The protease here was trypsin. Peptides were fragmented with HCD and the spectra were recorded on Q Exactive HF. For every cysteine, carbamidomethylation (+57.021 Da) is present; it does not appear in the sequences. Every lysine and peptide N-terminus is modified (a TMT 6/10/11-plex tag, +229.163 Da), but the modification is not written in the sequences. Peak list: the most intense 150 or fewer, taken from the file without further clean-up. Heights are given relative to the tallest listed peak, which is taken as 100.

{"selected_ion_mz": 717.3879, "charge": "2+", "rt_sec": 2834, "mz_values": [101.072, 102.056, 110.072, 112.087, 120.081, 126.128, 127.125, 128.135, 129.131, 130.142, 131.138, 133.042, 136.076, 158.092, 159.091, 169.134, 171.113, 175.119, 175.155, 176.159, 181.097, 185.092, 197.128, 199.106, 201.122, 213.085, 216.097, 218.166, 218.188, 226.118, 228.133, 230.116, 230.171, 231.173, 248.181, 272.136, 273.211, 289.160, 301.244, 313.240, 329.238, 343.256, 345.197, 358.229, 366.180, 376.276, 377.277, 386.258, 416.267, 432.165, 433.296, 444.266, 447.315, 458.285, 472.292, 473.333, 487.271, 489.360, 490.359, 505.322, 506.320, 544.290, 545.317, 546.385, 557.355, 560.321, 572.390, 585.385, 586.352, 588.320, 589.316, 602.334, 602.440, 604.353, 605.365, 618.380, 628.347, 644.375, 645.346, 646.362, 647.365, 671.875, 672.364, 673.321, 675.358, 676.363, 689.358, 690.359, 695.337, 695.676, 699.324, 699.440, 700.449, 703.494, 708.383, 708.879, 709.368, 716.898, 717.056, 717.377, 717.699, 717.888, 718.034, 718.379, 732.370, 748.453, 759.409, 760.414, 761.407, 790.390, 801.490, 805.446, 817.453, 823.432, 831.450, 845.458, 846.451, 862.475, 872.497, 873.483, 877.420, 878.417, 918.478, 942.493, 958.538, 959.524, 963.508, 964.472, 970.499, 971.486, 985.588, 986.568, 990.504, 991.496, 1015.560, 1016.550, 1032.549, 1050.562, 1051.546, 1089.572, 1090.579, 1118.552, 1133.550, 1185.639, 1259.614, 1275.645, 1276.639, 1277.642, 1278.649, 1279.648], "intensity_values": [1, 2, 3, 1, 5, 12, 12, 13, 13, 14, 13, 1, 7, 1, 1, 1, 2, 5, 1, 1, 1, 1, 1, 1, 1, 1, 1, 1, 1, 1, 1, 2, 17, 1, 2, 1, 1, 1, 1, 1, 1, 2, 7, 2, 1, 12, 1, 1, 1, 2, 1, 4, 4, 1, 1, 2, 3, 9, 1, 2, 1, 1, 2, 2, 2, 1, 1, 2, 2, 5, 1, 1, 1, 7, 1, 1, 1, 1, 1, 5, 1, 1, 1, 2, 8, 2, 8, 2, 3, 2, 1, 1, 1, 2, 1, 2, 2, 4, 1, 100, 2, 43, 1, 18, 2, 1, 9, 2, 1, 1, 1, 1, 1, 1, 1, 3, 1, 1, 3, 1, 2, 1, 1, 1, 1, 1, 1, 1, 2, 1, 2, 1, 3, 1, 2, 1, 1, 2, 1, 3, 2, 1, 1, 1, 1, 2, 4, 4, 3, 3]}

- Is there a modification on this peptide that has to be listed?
  No, nothing to report.

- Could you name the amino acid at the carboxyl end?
  Arginine, R.

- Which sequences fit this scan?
    DVISDLLCNR | confident

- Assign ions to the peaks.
  immonium R-NH3 (112.087); tag reporter (126.128); tag reporter (127.125); tag reporter (128.135); tag reporter (129.131); tag reporter (130.142); tag reporter (131.138); immonium C(cam) (133.042); y(1)-NH3 (158.092); y(1) (175.119); cleaved tag (230.171); cleaved tag isotope (231.173); y(2)-NH3 (272.136); y(2) (289.160); b(1) (345.197); a(2) (416.267); y(3)-NH3 (432.165); b(2) (444.266); b(3) (557.355); b(4) (644.375); y(5) (675.358); y(5) isotope (676.363); prec-H2O++ (708.383); prec-NH3++ (708.879); b(5) (759.409); b(5) isotope (760.414); y(6) (790.390); b(6) (872.497); y(7) (877.420); y(7) isotope (878.417); b(7) (985.588); y(8) (990.504); y(9) (1089.572); y(9) isotope (1090.579)

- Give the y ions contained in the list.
  y1, y2, y5, y6, y7, y8 and y9.